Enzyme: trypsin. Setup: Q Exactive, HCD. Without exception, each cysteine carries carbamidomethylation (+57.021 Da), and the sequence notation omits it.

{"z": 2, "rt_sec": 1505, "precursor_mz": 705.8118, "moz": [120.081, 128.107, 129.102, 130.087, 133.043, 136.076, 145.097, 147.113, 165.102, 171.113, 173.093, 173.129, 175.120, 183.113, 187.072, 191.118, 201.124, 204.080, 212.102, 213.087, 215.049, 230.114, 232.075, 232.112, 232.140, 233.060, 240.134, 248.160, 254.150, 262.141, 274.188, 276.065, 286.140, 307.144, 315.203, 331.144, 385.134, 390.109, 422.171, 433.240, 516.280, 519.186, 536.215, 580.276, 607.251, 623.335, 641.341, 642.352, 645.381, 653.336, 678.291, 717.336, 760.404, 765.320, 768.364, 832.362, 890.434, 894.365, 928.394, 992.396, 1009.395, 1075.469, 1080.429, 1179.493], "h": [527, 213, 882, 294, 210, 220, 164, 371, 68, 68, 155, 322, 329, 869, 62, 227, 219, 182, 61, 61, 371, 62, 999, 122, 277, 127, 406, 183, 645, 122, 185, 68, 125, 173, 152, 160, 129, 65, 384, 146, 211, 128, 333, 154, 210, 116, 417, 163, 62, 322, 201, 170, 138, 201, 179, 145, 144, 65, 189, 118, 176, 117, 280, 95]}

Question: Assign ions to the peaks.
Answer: 147.113 [y1+ +K], 248.160 [y2+ +T], 433.240 [y4+ +AN], 580.276 [y5+ +M(ox)], 717.336 [y6+ +H], 832.362 [y7+ +D], 992.396 [y8+ +C], 201.124 [b2+ +VT], 129.102 [y1-H2O+], 130.087 [y1-NH3+], 516.280 [y5-CH4SO+], 653.336 [y6-CH4SO+], 768.364 [y7-CH4SO+], 928.394 [y8-CH4SO+], 1075.469 [y9-CH4SO+], 183.113 [b2-H2O+], 254.150 [b3-H2O+], 173.129 [a2+], 120.081 [imm F], 133.043 [imm C(cam)]

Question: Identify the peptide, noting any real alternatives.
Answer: VTAFCDHM(ox)ANTK
Estimated probability: 99%
Close rivals: none found